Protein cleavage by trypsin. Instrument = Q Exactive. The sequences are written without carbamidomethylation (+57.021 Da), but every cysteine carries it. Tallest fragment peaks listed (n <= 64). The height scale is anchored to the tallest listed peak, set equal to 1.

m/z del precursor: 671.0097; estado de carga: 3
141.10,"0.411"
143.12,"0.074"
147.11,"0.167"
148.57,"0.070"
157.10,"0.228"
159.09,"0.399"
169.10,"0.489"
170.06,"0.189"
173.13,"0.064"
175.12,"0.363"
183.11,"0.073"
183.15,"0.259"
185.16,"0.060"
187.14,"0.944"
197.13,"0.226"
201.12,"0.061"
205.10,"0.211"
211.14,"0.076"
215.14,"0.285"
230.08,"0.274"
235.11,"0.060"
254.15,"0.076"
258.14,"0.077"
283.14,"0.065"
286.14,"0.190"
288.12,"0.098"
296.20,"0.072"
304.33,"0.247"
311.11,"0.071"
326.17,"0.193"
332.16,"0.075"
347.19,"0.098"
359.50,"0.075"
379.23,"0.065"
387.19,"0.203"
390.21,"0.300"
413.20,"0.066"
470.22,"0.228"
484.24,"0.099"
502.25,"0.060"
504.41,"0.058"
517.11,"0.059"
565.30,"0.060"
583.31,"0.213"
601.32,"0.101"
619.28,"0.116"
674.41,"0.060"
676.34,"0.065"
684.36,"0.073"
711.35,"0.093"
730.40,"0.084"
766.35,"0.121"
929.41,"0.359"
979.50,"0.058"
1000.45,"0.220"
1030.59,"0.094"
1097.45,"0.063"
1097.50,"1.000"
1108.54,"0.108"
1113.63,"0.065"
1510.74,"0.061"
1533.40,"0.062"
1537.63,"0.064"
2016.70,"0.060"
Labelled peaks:
y1 +R	175.12
y3 +SQ	390.21
y5 +ND	619.28
y6 +F	766.35
y7 +Y	929.41
y8 +A	1000.45
y9 +P	1097.50
b2 +TI	215.14
b5 +TDA	502.25
b6 +V	601.32
b2-H2O	197.13
b4-H2O	413.20
b5-H2O	484.24
b6-H2O	583.31
a2	187.14
internal PA-CO	141.10
internal PA	169.10
internal TV-CO	173.13
internal TV-H2O	183.11
internal TV	201.12
internal AY	235.11
internal DAV	286.14
internal TDA	288.12
internal PAY	332.16
internal TDAV	387.19
Best candidate: TITDAVITVPAYFNDSQR
Probability: 0.99
Modifications: none | Monoisotopic mass: 2010.0058 Da | Intensity explained: 58% | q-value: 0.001 | Precursor neutral mass: 2010.007 Da | Order taken from the database: T1-I2, T3-A5, I7-V9, N14-D15, S16-Q17